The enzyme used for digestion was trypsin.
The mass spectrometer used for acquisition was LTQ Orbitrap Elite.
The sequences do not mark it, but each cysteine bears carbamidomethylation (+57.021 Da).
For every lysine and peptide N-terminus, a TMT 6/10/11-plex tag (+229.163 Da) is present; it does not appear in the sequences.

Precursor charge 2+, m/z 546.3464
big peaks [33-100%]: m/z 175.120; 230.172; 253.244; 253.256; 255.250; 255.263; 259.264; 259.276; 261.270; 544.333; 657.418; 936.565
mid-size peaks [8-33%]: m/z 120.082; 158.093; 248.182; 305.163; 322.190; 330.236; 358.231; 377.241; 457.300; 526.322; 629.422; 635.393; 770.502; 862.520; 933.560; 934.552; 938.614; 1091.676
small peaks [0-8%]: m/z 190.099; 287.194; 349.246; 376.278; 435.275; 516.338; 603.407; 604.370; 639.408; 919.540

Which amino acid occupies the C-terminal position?
R, arginine.

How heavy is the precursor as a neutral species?
Multiplying (m/z − 1.00728) by 2 gives a neutral mass of 1090.678 Da.

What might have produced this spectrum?
1) GAVSIIFR (very strong)

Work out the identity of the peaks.
imm(F) at 120.082, y1-NH3 at 158.093, y1 at 175.120, cleaved tag at 230.172, b1 at 287.194, y2-NH3 at 305.163, y2 at 322.190, a2 at 330.236, b2 at 358.231, y3 at 435.275, b3 at 457.300, a4 at 516.338, b4-H2O at 526.322, b4 at 544.333, a5 at 629.422, y5 at 635.393, b5-H2O at 639.408, b5 at 657.418, b6 at 770.502

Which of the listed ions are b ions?
b1, b2, b3, b4, b5 and b6.

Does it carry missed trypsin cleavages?
Count: 0.

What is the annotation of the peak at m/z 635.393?
Peak at m/z 635.393, assigned y5: the last 5 residues (SIIFR), charge 1+.